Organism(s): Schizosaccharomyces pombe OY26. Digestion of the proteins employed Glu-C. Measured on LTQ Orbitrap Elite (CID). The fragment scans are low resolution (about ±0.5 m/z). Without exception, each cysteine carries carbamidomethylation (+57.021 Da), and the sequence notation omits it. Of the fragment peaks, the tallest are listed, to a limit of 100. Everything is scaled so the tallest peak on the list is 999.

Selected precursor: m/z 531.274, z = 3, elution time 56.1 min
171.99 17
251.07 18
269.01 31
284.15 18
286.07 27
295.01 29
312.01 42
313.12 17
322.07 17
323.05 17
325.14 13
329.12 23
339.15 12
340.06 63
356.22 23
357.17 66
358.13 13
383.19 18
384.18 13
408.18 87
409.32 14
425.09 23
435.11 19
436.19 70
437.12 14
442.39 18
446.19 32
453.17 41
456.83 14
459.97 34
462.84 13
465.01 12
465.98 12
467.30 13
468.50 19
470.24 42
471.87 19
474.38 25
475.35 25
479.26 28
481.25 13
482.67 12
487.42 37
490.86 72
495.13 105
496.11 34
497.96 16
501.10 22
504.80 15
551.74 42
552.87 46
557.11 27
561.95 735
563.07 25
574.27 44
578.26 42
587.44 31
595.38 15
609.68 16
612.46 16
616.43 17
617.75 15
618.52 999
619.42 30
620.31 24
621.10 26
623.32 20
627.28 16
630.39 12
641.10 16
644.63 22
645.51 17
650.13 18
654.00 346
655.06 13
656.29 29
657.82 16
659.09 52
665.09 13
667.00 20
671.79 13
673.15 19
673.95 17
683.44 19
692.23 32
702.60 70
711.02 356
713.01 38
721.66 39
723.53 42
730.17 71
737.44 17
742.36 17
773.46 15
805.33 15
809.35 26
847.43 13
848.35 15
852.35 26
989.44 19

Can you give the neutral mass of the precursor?
The m/z less the proton mass (1.00728), all multiplied by 3, is 1590.800 Da.

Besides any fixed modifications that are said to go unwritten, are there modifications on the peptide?
No, none to report.

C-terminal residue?
Residue: aspartate (D).

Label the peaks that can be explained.
446.19: y4, 574.27: y5, 852.35: y7, 490.86: y8(2+), 561.95: y10(2+), 618.52: y11(2+), 654.00: y12(2+), 711.02: y13(2+), 286.07: b3, 357.17: b4, 470.24: b5, 453.17: b5-NH3, 358.13: b4+i

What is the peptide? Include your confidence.
GNNAIAAKDYQKALD [99%]

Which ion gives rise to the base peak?
That peak, m/z 618.52, is y11(2+): the last 11 residues (IAAKDYQKALD), charge 2+.

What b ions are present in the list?
b3, b4 and b5.

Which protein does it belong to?
Small glutamine-rich tetratricopeptide repeat-containing protein 2 (sgt2, O13797), residues 90 to 104.

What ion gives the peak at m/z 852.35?
m/z 852.35 corresponds to y7, i.e. the last 7 residues (DYQKALD), charge 1+.